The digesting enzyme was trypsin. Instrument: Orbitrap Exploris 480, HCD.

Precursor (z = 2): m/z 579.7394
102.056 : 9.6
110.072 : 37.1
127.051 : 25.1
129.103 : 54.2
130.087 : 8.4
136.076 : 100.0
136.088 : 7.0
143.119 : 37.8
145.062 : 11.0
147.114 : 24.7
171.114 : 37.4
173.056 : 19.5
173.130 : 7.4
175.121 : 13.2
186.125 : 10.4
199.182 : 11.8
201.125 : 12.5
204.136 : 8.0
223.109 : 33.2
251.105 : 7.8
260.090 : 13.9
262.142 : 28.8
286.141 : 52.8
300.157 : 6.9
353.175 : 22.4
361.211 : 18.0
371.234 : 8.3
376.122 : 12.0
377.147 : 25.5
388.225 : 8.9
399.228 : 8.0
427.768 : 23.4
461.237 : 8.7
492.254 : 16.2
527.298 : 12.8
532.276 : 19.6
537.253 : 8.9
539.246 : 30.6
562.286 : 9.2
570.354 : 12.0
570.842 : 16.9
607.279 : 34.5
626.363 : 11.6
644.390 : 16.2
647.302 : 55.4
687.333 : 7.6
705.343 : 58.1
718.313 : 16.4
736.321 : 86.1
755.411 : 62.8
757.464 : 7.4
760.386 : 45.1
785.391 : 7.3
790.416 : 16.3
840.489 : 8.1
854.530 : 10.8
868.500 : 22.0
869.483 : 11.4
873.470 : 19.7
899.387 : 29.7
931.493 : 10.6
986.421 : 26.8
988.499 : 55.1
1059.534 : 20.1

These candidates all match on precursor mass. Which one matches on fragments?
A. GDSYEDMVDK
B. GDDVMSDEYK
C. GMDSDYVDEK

GDSYEDMVDK (A).

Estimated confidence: high, 99%
Annotated peaks: imm(Y) (136.076), y6 (736.321), y1-H2O (129.103), y5 (607.279), y7 (899.387), y2 (262.142), y8 (986.421), y1 (147.114), b2 (173.056), y3 (361.211), y6-H2O (718.313), y4 (492.254), b3 (260.090), int(EDM) (376.122), a2 (145.062), imm(E) (102.056), y1-NH3 (130.087)
Probable co-eluting peptide: VADLIDANAEK/2 at m/z 579.81, with b2 (171.114), b3 (286.141), b4 (399.228), y4 (461.237), y5 (532.276), y6 (647.302), y7 (760.386), y8 (873.470), y9 (988.499), y10 (1059.534)